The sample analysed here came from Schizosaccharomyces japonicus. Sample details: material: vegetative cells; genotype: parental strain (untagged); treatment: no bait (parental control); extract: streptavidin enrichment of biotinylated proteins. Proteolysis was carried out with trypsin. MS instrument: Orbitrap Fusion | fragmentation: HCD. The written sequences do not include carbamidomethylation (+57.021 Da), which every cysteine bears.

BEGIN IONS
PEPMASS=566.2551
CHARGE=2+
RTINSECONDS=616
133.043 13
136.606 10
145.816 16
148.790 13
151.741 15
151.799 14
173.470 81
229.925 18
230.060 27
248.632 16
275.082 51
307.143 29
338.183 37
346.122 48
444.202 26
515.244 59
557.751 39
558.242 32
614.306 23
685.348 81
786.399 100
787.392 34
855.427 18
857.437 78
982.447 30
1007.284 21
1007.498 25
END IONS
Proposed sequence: CNATAVAHCK - 0.99
PTMs: only the fixed ones
Molecular formula: C44H74N16O15S2
Calculated mass: 1130.4961 Da
Mass error: -0.4 ppm
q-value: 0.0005
Observed mass: 1130.496 Da
Order not shown by the fragments: C1-N2, C9-K10
Assignments: y2 at 307.143; y3 at 444.202; y4 at 515.244; y5 at 614.306; y6 at 685.348; y7 at 786.399; y8 at 857.437; b2 at 275.082; b3 at 346.122; a1 at 133.043; parent-NH3++ at 557.751